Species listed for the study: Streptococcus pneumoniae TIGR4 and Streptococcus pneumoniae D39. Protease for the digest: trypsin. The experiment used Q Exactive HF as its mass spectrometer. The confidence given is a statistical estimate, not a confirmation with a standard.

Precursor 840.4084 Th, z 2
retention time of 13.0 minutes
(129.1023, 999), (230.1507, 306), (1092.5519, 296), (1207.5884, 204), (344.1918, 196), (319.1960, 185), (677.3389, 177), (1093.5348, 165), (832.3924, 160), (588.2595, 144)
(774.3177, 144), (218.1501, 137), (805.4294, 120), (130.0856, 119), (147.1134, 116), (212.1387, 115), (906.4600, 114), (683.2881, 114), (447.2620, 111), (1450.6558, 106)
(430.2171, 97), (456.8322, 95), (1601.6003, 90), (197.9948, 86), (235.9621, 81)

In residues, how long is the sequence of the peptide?
It contains 15 residues.

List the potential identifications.
TKNEDGETKTEQTAK [firm, 99%]

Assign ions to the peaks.
y(1)-H2O = 129.10 | y(1)-NH3 = 130.09 | y(1) = 147.11 | b(2)-H2O = 212.14 | y(2) = 218.15 | b(2) = 230.15 | y(3) = 319.20 | b(3) = 344.19 | y(4) = 447.26 | b(5) = 588.26 | y(6) = 677.34 | b(7) = 774.32 | y(7) = 805.43 | y(10) = 1092.55 | y(11) = 1207.59 | y(13) = 1450.66

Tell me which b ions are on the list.
b2, b3, b5 and b7.

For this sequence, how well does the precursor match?
Calculated m/z: 840.4078; error: +0.8 ppm.

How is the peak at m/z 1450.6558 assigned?
The m/z 1450.6558 peak is y(13), meaning the last 13 residues (NEDGETKTEQTAK), charge 1+.